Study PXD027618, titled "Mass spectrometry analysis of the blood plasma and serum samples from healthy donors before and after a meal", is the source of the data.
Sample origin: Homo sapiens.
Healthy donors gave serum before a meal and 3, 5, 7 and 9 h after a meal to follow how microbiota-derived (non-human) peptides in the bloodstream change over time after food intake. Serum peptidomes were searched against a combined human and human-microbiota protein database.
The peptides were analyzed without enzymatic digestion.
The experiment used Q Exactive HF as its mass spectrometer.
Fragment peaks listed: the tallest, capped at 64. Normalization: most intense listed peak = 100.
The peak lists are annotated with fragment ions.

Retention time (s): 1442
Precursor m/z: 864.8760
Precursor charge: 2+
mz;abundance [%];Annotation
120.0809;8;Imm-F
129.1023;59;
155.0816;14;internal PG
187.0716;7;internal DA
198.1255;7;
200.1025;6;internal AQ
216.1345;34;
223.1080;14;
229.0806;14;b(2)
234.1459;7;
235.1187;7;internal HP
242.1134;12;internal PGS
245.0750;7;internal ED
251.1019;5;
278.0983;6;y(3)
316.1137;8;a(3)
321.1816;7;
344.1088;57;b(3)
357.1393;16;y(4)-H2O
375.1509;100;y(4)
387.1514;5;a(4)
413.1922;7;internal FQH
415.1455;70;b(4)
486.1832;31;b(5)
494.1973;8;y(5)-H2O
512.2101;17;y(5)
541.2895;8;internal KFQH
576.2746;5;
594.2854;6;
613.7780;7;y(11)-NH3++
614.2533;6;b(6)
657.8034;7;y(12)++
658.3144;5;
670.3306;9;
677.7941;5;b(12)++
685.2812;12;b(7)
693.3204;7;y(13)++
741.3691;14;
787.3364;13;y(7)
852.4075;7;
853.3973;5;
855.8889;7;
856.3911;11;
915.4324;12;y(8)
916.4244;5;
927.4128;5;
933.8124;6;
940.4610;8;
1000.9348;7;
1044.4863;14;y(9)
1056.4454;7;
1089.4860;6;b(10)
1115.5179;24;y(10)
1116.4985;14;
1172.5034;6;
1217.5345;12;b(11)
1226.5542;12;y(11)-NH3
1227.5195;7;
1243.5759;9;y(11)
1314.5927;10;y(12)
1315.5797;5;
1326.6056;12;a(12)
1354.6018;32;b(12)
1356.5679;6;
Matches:
1) (+42.01)-GEDAAQAEKFQHPGSD [0.99]
Chemical formula: C72H105N21O29; Error: -0.7 ppm; Bonds covered: 12 of 15; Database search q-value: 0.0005; Source protein: Caveolae-associated protein 2 (CAVIN2, O95810); Protein positions: 2-17; Observed mass: 1727.737 Da; Order taken from the database: G1-E2, G14-D16